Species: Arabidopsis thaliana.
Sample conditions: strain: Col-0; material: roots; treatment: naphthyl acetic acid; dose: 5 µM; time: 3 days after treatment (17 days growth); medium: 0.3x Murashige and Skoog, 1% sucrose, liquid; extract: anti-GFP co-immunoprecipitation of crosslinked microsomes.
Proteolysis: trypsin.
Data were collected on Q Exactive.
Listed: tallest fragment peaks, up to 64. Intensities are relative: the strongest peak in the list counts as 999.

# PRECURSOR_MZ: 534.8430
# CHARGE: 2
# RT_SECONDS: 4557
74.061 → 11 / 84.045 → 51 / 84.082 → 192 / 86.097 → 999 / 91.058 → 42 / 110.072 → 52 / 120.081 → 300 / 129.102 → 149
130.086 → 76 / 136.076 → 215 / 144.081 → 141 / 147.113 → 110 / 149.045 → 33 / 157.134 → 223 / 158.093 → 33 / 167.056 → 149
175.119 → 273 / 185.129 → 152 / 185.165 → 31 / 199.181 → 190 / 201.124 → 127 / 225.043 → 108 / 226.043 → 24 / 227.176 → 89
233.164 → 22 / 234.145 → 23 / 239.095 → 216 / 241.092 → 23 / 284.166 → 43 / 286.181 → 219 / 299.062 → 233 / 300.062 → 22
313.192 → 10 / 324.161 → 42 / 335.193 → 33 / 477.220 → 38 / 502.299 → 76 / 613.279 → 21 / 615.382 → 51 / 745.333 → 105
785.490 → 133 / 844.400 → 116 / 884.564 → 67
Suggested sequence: ALVGLILVDR
Probability correct: 0.99
Mods: none; Molecular formula: C49H89N13O13; Calculated mass: 1067.6703 Da; Matched intensity: 38%; Backbone bonds with an ion: 5 of 9; Residues the ladder does not order: A1-L2, G4-L5, L7-D9
Interpreted peaks: {"imm L/I": 86.097, "a2": 157.134, "y1-NH3": 158.093, "y1": 175.119, "b2": 185.129, "y4": 502.299, "y5": 615.382, "y7": 785.490, "y8": 884.564}